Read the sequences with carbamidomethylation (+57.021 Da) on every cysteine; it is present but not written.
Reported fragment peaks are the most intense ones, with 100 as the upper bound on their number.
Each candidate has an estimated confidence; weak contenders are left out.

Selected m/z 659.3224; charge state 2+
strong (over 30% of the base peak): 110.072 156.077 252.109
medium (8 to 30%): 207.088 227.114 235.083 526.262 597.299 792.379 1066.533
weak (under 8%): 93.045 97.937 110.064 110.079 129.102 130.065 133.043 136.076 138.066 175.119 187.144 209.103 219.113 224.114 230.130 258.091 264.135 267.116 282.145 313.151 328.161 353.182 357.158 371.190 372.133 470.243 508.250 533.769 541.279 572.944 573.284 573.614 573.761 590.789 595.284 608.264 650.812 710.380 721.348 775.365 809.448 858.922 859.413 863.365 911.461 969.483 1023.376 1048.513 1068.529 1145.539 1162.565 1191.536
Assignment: HNPCVLAPTTAH, 99%
Chemical formula: C56H88N18O17S
Neutral mass: 1316.630 Da
Specificity: one end was not made by the enzyme
Assigned peaks: 110.072 = imm H; 133.043 = imm C(cam); 138.066 = y1-H2O; 156.077 = y1; 209.103 = y2-H2O; 224.114 = a2; 227.114 = y2; 235.083 = b2-NH3; 252.109 = b2; 258.091 = int PC; 328.161 = y3; 357.158 = int PCV; 371.190 = int APTT; 372.133 = int NPC; 470.243 = int PCVL; 508.250 = y5-H2O; 526.262 = y5; 533.769 = y10^2; 541.279 = int PCVLA; 590.789 = y11^2; 597.299 = y6; 608.264 = b5; 650.812 = parent-NH3^2; 710.380 = y7; 721.348 = b6; 792.379 = b7; 809.448 = y8; 969.483 = y9; 1048.513 = y10-H2O; 1066.533 = y10; 1145.539 = b11-NH3; 1162.565 = b11

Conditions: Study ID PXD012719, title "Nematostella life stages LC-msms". Sample origin: Nematostella vectensis. The digesting enzyme was trypsin. Tandem mass spectra were obtained on Q Exactive by means of HCD fragmentation.